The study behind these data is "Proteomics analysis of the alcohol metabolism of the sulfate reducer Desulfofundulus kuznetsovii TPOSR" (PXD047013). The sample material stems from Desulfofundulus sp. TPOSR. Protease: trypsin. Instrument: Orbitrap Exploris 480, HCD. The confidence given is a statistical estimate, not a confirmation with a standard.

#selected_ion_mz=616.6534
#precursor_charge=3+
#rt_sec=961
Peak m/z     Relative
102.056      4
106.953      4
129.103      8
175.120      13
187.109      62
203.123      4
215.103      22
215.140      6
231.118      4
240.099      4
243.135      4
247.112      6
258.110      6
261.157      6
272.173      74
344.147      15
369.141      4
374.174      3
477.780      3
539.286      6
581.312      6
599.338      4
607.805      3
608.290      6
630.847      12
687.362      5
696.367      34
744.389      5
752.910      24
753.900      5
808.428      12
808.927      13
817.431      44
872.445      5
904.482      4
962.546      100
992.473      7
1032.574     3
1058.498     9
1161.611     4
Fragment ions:
y2+: 261.157
y7+: 904.482
y8+: 1032.574
y9+: 1161.611
y9++: 581.312
y10++: 630.847
y11++: 696.367
y12++: 752.910
y13++: 817.431
b2+: 215.103
b3+: 344.147
y1-H2O+: 129.103
y11-H2O++: 687.362
y12-NH3++: 744.389
y13-H2O++: 808.428
a2+: 187.109
internal-MV-CO: 203.123
internal-EI-CO: 215.140
internal-MV: 231.118
internal-EI: 243.135
internal-EIM: 374.174
imm. E: 102.056
y13-H2O++ 13C: 808.927
Candidate peptides:
1. DVEIMVEKEEEKKNK (firm, 99%)
Mass error: +2.0 ppm
Matched intensity: 54%
Bonds covered: 8 of 14
Protein: DNA-directed RNA polymerase subunit alpha (rpoA, A0A1M6GAI9)
Location: 233-247
Neutral mass: 1846.938 Da
Order not shown by the fragments: D1-V2, E9-K13, N14-K15